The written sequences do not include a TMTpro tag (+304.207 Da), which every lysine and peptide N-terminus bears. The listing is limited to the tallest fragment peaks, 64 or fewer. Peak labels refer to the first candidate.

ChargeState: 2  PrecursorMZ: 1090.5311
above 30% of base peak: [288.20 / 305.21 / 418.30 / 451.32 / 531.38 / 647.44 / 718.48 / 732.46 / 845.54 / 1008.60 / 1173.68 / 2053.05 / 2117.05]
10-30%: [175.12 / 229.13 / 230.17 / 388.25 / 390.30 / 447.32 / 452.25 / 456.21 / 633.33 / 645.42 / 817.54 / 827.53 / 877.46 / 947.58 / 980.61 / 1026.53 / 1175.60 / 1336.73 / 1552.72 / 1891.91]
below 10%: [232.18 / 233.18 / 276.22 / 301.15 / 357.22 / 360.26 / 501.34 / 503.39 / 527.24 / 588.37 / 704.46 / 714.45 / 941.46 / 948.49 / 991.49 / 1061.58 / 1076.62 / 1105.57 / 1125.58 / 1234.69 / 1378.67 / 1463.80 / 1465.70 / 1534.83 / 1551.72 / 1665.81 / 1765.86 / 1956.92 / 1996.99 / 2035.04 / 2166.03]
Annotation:
175.12 → y(1) +R
288.20 → y(2) +L
452.25 → b(1) +M[+15.9949]
941.46 → b(6)
1125.58 → b(8) +AI
633.33 → y(5)-CH4SO
991.49 → y(8)-CH4SO
1175.60 → y(10)-CH4SO
1551.72 → y(14)-CH4SO
501.34 → b(2)-CH4SO
588.37 → b(3)-CH4SO
877.46 → b(6)-CH4SO
948.49 → b(7)-CH4SO
1061.58 → b(8)-CH4SO
305.21 → cleaved tag
Possible peptides:
  M[+15.9949]ISSSDAITQEFM[+15.9949]DLR 0.90
Molecular formula: C85[13C]7H151N21[15N]2O33S2
Intensity explained: 19%
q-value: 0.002
Taxon: Mus musculus
Observed mass: 2179.048 Da

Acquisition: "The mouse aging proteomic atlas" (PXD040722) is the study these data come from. This one is from Mus musculus. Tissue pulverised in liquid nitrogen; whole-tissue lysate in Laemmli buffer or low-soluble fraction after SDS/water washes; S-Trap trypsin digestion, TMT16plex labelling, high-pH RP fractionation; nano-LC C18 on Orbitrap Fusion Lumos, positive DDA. Recorded for this sample: strain: C57BL/6J; genotype: wild type; mixed in run: ages 6, 15, 24 and 30 months. Digest: trypsin. Recorded on Orbitrap Fusion Lumos.